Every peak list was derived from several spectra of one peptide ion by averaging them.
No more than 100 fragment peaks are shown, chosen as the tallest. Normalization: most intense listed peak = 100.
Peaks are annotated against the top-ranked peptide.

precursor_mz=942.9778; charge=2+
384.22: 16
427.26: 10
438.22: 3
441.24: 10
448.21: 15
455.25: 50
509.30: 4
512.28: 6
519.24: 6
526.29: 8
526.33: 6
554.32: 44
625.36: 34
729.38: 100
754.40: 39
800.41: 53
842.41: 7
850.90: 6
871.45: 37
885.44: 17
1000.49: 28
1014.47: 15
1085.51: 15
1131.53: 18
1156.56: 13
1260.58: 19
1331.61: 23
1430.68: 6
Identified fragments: y_4 = 448.21; y_5 = 519.24; y_7 = 729.38; y_8 = 800.41; y_9 = 871.45; y_10 = 1000.49; y_11 = 1131.53; y_12 = 1260.58; y_13 = 1331.61; y_14 = 1430.68; y_17++ = 850.90; b_4 = 384.22; b_5 = 455.25; b_6 = 554.32; b_7 = 625.36; b_8 = 754.40; b_9 = 885.44; b_10 = 1014.47; b_11 = 1085.51; b_12 = 1156.56; b_5-NH3 = 438.22; a_5 = 427.26; a_6 = 526.33
Best candidate: AIQAAVAEMEAAPLAGSER
Confidence in the match: 99%
Mods: none | Calculated monoisotopic mass: 1883.9411 Da | Matched intensity: 94% | Order not shown by the fragments: A1-I2, Q3-A4, P13-L14, G16-R19

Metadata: The material is from Zea mays. Tandem mass spectra were obtained by CID.